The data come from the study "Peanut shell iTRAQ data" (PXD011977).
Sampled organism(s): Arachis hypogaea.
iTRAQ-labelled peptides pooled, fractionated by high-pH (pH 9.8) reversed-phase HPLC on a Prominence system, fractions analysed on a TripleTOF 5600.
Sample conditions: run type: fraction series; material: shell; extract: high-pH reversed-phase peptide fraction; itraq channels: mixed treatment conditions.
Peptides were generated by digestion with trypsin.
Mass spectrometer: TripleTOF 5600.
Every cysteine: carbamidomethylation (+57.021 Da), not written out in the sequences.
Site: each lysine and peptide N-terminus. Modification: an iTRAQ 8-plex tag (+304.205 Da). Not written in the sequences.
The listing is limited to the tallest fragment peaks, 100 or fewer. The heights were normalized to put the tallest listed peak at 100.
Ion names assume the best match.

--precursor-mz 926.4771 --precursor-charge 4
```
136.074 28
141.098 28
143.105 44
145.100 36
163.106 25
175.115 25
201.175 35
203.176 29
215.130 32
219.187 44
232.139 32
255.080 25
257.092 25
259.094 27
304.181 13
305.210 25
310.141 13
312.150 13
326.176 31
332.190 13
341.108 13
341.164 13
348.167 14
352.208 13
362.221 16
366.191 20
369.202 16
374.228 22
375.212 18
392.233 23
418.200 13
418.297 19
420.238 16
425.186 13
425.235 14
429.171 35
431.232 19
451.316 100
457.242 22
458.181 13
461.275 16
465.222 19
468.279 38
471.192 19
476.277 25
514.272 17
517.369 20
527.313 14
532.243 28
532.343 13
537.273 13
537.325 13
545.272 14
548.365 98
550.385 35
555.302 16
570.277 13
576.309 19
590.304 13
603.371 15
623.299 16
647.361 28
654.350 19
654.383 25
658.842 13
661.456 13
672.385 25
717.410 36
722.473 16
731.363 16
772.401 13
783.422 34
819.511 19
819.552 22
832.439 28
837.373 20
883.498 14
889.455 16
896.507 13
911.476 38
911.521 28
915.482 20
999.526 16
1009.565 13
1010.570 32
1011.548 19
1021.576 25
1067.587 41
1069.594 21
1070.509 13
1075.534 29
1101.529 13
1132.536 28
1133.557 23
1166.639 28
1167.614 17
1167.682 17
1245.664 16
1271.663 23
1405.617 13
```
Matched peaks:
451.316	y1 +K
550.385	y2 +V
722.473	y4 +AT
819.511	y5 +P
1021.576	y7 +SD
1271.663	y9 +SY
468.279	b1 +Y
555.302	b2 +S
654.383	b3 +V
783.422	b4 +E
911.476	b5 +Q
1067.587	b7 +VG
1166.639	b8 +V
1167.614	y8-17
527.313	a2
136.074	imm Y
305.210	intact tag
Sequence: YSVEQVGVTVEFYGGELNGVSYSDPATVK, probability 90%
PTMs: only the fixed ones; Formula: C153[13C]14H256N38[15N]2O54; Monoisotopic mass: 3701.8926 Da; Share of listed intensity explained: 23%; Bond coverage: 13 of 28; Neutral mass: 3701.879 Da